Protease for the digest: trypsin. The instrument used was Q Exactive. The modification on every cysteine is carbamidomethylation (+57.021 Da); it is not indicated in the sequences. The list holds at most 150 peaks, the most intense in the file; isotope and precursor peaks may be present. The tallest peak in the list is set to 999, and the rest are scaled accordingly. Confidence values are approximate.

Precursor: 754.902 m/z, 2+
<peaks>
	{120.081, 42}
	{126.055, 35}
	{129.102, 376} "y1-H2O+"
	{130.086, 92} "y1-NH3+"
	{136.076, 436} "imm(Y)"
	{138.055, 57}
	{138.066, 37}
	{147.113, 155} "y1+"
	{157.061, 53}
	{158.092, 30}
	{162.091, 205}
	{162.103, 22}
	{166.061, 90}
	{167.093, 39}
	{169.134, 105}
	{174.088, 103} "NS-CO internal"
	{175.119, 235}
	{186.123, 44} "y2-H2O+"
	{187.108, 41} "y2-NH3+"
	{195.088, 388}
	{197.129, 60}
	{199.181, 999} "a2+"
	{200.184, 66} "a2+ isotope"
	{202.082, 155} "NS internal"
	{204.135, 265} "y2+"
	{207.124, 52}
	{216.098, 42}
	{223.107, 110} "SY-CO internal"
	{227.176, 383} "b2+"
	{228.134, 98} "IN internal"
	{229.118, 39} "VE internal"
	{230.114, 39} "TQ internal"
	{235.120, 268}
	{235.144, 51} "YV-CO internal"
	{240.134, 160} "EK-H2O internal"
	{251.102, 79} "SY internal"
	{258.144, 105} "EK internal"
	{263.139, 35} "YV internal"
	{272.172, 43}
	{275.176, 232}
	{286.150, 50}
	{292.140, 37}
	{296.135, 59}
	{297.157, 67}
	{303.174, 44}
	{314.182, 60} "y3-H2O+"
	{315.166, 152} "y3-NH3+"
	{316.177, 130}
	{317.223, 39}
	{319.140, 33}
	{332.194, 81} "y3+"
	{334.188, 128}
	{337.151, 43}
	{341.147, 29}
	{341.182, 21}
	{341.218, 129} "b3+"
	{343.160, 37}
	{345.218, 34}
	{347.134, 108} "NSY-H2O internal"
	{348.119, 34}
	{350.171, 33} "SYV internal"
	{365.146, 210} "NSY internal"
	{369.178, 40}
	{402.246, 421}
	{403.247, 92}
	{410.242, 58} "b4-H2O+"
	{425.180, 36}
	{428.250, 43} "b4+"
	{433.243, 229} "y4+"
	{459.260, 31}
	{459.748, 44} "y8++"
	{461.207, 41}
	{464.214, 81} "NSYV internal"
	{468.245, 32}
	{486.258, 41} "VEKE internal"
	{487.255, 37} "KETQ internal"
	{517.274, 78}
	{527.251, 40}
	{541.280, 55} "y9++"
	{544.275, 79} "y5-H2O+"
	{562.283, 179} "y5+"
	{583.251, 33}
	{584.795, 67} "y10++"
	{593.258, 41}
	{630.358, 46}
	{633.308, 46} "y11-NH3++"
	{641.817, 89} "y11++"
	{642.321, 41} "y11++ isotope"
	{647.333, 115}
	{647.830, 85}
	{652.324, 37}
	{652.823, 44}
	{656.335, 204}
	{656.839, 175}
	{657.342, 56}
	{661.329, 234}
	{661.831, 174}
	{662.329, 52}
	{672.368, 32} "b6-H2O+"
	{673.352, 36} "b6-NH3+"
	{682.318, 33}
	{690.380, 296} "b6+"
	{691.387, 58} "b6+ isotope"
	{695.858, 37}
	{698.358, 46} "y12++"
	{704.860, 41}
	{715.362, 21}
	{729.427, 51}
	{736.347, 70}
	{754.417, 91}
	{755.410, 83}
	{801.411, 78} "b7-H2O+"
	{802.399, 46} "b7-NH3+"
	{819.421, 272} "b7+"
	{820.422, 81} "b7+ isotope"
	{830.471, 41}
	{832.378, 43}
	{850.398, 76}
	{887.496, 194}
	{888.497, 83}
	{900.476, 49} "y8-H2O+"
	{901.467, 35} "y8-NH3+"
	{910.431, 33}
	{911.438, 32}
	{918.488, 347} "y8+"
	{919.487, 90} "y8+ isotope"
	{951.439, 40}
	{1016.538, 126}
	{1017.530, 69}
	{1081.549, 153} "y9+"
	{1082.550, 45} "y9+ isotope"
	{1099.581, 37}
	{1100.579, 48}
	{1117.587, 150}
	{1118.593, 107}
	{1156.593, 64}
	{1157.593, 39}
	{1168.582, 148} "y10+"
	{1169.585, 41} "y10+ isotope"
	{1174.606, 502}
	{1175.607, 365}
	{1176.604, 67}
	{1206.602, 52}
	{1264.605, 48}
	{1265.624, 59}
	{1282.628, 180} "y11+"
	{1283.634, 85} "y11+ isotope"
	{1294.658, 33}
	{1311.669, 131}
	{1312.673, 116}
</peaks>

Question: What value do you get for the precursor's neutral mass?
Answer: It is 1507.789 Da, since (m/z − 1.00728) × 2 gives that value.

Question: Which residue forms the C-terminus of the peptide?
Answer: Lysine, written K.

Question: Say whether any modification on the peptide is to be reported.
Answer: Negative.

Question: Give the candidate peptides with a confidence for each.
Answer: LINSYVEKETQGK (firm, 99%)

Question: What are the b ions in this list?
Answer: b2, b3, b4, b6 and b7.